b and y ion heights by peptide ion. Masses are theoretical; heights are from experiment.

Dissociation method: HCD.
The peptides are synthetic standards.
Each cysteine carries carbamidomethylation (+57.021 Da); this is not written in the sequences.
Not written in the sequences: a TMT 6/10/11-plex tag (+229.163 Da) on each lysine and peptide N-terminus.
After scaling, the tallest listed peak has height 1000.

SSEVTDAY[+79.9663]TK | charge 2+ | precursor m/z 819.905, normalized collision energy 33
	[317.202, 240] b1
	[376.276, 620] y1
	[404.234, 130] b2
	[477.323, 300] y2
	[533.277, 580] b3
	[632.345, 570] b4
	[720.353, 220] y3
	[733.393, 250] b5
	[791.390, 1000] y4
	[848.420, 1000] b6
	[906.417, 210] y5
	[919.457, 160] b7
	[1007.465, 400] y6
	[1106.533, 130] y7
	[1162.487, 200] b8
	[1322.608, 190] y9

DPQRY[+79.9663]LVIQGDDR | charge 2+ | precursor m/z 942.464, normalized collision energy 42
	[175.119, 790] y1
	[290.146, 1000] y2
	[345.197, 580] b1
	[405.173, 30] y3
	[442.250, 20] b2
	[462.194, 90] y4
	[541.765, 50] b6++
	[570.308, 30] b3
	[590.253, 80] y5
	[591.299, 20] b7++
	[703.337, 100] y6
	[726.410, 20] b4
	[770.369, 120] y12++
	[802.405, 50] y7
	[915.489, 50] y8
	[1158.519, 20] y9

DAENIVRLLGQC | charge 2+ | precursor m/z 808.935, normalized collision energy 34
	[179.048, 90] y1
	[307.107, 20] y2
	[345.197, 1000] b1
	[364.129, 20] y3
	[416.234, 50] b2
	[477.213, 20] y4
	[514.290, 80] b7++
	[545.277, 50] b3
	[570.832, 30] b8++
	[627.374, 40] b9++
	[655.885, 40] b10++
	[659.320, 70] b4
	[719.914, 130] b11++
	[746.398, 30] y6
	[772.404, 110] b5
	[845.466, 30] y7
	[871.472, 40] b6
	[958.550, 20] y8
	[1072.593, 60] y9
	[1201.636, 20] y10
	[1272.673, 540] y11

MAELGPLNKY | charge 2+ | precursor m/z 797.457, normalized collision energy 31
	[182.081, 170] y1
	[361.211, 390] b1
	[432.248, 270] b2
	[539.339, 180] y2
	[561.290, 960] b3
	[653.382, 220] y3
	[674.374, 560] b4
	[706.920, 570] b9++
	[731.396, 440] b5
	[863.519, 550] y5
	[920.540, 1000] y6
	[941.533, 110] b7
	[1033.624, 490] y7
	[1055.576, 130] b8
	[1162.667, 250] y8
	[1233.704, 420] y9

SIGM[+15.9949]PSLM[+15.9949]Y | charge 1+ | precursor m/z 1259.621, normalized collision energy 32
	[317.202, 417] b1
	[329.117, 107] y2
	[430.286, 607] b2
	[442.201, 48] y3
	[487.308, 821] b3
	[529.233, 24] y4
	[626.285, 500] y5
	[634.343, 1000] b4
	[731.396, 48] b5
	[773.321, 12] y6
	[818.428, 238] b6
	[931.512, 369] b7
	[1078.547, 71] b8

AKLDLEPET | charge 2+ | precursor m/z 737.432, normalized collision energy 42
	[120.066, 10] y1
	[249.108, 20] y2
	[301.207, 50] b1
	[346.161, 70] y3
	[443.792, 1000] b4++
	[500.334, 110] b5++
	[564.855, 140] b6++
	[613.381, 40] b7++
	[658.465, 50] b2
	[771.549, 20] b3
	[886.576, 180] b4
	[999.660, 30] b5
	[1128.703, 30] b6

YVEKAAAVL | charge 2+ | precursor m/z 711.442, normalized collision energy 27
	[231.170, 10] y2
	[393.234, 70] b1
	[489.805, 50] b4++
	[492.302, 40] b2
	[525.323, 80] b5++
	[560.842, 250] b6++
	[596.361, 590] b7++
	[621.345, 50] b3
	[645.895, 1000] b8++
	[801.540, 40] y6
	[930.582, 20] y7

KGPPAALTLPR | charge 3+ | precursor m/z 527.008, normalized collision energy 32
	[175.119, 210] y1
	[272.172, 130] y2
	[294.218, 210] b1++
	[322.728, 450] b2++
	[371.255, 320] b3++
	[385.256, 40] y3
	[419.761, 30] y8++
	[455.300, 330] b5++
	[468.287, 130] y9++
	[486.303, 120] y4
	[490.818, 460] b6++
	[547.360, 500] b7++
	[587.428, 90] b1
	[597.884, 1000] b8++
	[599.388, 130] y5
	[644.450, 80] b2
	[654.426, 420] b9++
	[670.425, 230] y6
	[702.953, 70] b10++
	[741.462, 90] y7
	[838.515, 380] y8
	[935.567, 170] y9
	[980.629, 20] b6
	[992.589, 250] y10

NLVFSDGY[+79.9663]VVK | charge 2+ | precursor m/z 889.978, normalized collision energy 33
	[344.213, 410] b1
	[376.276, 1000] y1
	[457.297, 500] b2
	[475.344, 190] y2
	[556.366, 740] b3
	[574.413, 100] y3
	[703.434, 320] b4
	[790.466, 250] b5
	[817.442, 50] y4
	[874.464, 560] y5
	[905.493, 480] b6
	[989.491, 70] y6
	[1076.523, 200] y7
	[1205.544, 110] b8
	[1223.591, 320] y8
	[1304.613, 100] b9
	[1322.660, 150] y9
	[1403.681, 120] b10

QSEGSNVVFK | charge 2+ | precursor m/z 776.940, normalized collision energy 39
	[358.229, 1000] b1
	[376.276, 970] y1
	[418.266, 30] y5++
	[445.261, 380] b2
	[523.344, 940] y2
	[574.303, 420] b3
	[622.413, 570] y3
	[631.325, 190] b4
	[718.357, 220] b5
	[721.481, 150] y4
	[832.400, 850] b6
	[835.524, 70] y5
	[922.556, 70] y6
	[931.468, 490] b7
	[979.577, 150] y7
	[1030.537, 250] b8
	[1108.620, 40] y8
	[1177.605, 60] b9
	[1195.652, 120] y9

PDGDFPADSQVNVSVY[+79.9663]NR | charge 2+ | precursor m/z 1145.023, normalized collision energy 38
	[175.119, 200] y1
	[289.162, 40] y2
	[442.250, 720] b2
	[499.271, 60] b3
	[532.192, 100] y3
	[614.298, 1000] b4
	[631.260, 50] y4
	[718.292, 190] y5
	[761.367, 300] b5
	[817.360, 90] y6
	[929.457, 50] b7
	[931.403, 90] y7
	[1044.484, 270] b8
	[1245.562, 220] y10
	[1259.574, 60] b10
	[1358.643, 40] b11
	[1472.686, 60] b12
	[1528.679, 50] y13
	[1658.786, 70] b14
	[1847.796, 50] y16

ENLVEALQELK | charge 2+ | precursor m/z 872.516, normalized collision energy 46
	[359.213, 530] b1
	[376.276, 360] y1
	[473.256, 1000] b2
	[489.360, 240] y2
	[586.340, 720] b3
	[618.402, 120] y3
	[685.408, 390] b4
	[746.461, 70] y4
	[814.451, 570] b5
	[859.545, 50] y5
	[885.488, 270] b6
	[930.582, 40] y6
	[998.572, 70] b7
	[1059.625, 30] y7
	[1126.631, 30] b8
	[1158.693, 10] y8
	[1255.673, 10] b9

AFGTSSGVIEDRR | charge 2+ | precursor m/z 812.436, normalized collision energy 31
	[175.119, 1000] y1
	[301.207, 170] b1
	[331.220, 740] y2
	[446.247, 130] y3
	[448.276, 110] b2
	[505.297, 50] b3
	[606.345, 60] b4
	[662.336, 40] y12++
	[688.374, 20] y5
	[693.377, 50] b5
	[725.380, 330] b12++
	[780.409, 280] b6
	[837.430, 60] b7
	[844.464, 30] y7
	[936.499, 110] b8
	[1018.528, 20] y9
	[1049.583, 90] b9
	[1176.597, 30] y11
	[1178.625, 220] b10
	[1293.652, 750] b11
	[1323.665, 20] y12
	[1449.754, 440] b12